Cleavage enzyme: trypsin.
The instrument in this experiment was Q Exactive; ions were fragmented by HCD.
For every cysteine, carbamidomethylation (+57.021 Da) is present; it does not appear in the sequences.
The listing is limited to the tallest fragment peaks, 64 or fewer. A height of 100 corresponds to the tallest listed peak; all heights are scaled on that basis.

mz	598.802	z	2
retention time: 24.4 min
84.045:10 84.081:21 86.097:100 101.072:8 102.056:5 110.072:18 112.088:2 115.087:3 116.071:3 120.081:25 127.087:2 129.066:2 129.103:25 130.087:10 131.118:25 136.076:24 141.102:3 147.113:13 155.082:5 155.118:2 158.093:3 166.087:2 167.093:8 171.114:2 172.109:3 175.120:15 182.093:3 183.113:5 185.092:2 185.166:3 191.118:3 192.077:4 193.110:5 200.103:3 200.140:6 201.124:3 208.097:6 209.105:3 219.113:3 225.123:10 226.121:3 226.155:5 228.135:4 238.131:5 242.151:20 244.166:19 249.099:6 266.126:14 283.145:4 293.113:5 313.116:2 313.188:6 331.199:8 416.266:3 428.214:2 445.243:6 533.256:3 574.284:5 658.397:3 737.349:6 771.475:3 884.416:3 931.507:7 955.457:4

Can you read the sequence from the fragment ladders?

The neutral mass of the precursor (m/z 598.802, 2+) is 1195.589 Da.

y ladder, starting at 19.018 for water plus a proton, read from the C-terminus:
y1 147.113: +128.095 = K
y2 244.166: +97.053 = P
y3 331.199: +87.033 = S
y4 445.243: +114.044 = N
y5 574.284: +129.041 = E
y6 737.349: +163.065 = Y
y7 884.416: +147.067 = F
y8 955.457: +71.041 = A
Delta mass, final y ion to intact peptide (MH+): 241.14 = maybe L/I + Q; order not shown

b ladder, starting at 1.007 for a proton, read from the N-terminus:
b2 242.151: +241.144 = maybe L/I + Q; order not shown
b3 313.188: +71.037 = A

Sequence with mass gaps: [241.144]AFYENSPK.

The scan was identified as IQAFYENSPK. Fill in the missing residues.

IQ accounts for the 241.144 gap (calc. 241.143).
The peptide's calculated mass is 1195.587 Da.

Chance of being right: 99%
Annotated peaks:
- y1+, 147.113
- y2+, 244.166
- y3+, 331.199
- y4+, 445.243
- y5+, 574.284
- y6+, 737.349
- y7+, 884.416
- y8+, 955.457
- b2+, 242.151
- b3+, 313.188
- y1-H2O+, 129.103
- y1-NH3+, 130.087
- y2-H2O+, 226.155
- y4-NH3+, 428.214
- y9-H2O++, 533.256
- b2-NH3+, 225.123
- internal QA-CO, 172.109
- internal SP, 185.092
- internal AF-CO, 191.118
- internal QA, 200.103
- internal AF, 219.113
- internal YE, 293.113
- Imm-E-H2O, 84.045
- Imm-K-NH3, 84.081
- Imm-L/I, 86.097
- Imm-Q, 101.072
- Imm-E, 102.056
- Imm-F, 120.081
- Imm-Y, 136.076